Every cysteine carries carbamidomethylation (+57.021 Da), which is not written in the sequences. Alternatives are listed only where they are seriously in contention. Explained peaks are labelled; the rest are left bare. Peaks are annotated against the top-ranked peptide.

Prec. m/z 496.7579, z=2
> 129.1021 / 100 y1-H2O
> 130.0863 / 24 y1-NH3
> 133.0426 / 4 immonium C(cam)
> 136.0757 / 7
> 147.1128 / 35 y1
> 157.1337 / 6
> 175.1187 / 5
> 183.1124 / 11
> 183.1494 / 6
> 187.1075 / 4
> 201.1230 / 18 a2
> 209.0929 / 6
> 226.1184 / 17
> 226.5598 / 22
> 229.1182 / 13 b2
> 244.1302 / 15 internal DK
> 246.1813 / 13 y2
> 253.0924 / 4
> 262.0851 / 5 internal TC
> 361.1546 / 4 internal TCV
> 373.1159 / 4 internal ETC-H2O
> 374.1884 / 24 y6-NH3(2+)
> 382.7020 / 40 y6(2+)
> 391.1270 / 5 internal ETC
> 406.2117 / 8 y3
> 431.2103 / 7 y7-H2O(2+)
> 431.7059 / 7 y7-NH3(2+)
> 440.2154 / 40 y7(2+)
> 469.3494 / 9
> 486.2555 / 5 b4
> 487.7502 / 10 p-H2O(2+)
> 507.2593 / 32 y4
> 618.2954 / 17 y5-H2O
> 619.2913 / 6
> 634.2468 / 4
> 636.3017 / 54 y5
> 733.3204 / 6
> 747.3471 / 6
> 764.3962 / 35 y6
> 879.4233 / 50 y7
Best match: LDKETCVK - 99%
Modifications: only the fixed ones; Error: +0.4 ppm; Explained intensity: 83%; Cleavages seen: 7 of 7; Termini: one end was not made by the enzyme

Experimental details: The sample was taken from Fervidobacterium pennivorans DSM 9078. Conditions of this sample: strain: DSM 9078; genome: CP003260. The sample was digested using trypsin. Spectrometer: Orbitrap Exploris 480.